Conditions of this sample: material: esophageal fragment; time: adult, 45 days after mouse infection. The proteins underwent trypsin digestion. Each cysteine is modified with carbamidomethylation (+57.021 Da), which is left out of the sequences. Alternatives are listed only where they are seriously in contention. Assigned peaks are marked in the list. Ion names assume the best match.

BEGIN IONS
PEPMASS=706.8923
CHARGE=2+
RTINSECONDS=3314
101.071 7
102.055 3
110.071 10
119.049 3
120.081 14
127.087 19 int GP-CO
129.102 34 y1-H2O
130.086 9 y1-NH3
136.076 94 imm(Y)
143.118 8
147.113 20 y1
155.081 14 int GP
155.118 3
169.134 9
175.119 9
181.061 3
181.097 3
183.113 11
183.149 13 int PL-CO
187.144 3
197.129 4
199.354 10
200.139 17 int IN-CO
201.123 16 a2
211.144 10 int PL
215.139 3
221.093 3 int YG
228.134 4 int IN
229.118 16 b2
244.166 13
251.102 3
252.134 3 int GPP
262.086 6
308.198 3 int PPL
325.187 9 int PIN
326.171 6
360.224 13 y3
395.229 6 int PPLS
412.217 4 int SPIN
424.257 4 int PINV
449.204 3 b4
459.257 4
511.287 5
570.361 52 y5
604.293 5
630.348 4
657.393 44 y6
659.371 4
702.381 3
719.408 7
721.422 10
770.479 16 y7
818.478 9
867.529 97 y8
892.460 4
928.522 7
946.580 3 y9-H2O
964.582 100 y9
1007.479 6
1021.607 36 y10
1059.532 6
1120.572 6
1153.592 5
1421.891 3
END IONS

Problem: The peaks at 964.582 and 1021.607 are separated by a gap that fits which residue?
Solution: It works out to 57.025, which fits glycine (G) (residue mass 57.021).

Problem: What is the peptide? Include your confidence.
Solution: LDYGPPLSPINVK, 0.99
Likely also present: LTSSTNIQIVGDDLTVTNPK/3 at m/z 706.04, with 215.14 [b2]; 244.17 [y2]; 459.26 [y4]; 604.29 [b6]; 659.37 [y6]; 1059.53 [y10]